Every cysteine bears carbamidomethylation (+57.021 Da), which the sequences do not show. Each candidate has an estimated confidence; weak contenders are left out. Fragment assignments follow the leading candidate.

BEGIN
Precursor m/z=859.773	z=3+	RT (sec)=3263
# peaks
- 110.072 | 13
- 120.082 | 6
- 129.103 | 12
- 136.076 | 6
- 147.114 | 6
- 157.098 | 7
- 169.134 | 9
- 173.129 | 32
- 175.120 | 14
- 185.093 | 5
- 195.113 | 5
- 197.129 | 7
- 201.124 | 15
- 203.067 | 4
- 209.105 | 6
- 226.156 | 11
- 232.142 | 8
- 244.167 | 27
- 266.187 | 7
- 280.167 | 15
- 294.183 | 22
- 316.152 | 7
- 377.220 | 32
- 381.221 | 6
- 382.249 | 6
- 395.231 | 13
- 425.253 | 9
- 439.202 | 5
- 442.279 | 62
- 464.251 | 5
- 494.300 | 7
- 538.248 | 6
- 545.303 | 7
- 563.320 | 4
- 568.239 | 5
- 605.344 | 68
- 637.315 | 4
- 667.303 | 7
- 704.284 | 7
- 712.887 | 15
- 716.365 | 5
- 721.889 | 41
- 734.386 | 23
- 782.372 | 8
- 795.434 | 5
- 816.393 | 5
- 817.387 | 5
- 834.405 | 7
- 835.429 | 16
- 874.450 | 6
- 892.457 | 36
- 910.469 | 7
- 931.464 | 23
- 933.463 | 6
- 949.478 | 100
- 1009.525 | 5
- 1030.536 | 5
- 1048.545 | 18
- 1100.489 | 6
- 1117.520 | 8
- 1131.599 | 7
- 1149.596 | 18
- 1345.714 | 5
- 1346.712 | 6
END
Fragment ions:
Imm-F: 120.082
int(VG-CO): 129.103
Imm-Y: 136.076
int(VG): 157.098
int(PV-CO): 169.134
a2: 173.129
y1: 175.120
int(SP): 185.093
int(PP): 195.113
int(PV): 197.129
b2: 201.124
int(DS): 203.067
y2: 232.142
int(PPV): 294.183
b3: 316.152
int(PPVT): 395.231
y4-NH3: 425.253
y4: 442.279
int(PPVTV): 494.300
y5: 605.344
y14-H2O 2+: 712.887
y14 2+: 721.889
y6: 734.386
b8-H2O: 816.393
b8: 834.405
y7: 835.429
y8-H2O: 874.450
y8: 892.457
y9-H2O: 931.464
y9: 949.478
y10-H2O: 1030.536
y10: 1048.545
b11-H2O: 1117.520
y11: 1149.596
y13: 1345.714
y13 iso1: 1346.712
Call: SLDSFGNLDVSPPVTVGGTEYPLGR, probability 90%
PTMs: none; Chemical formula: C114H177N29O39; Explained intensity: 74%; Backbone bonds with an ion: 15 of 24; Organism: Homo sapiens; Precursor neutral mass: 2576.297 Da; Stretches of unproven order: S1-L2, S4-L8, D9-S11, P13-V14, P22-L23

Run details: The sample comes from Homo sapiens. Fragmentation type: HCD.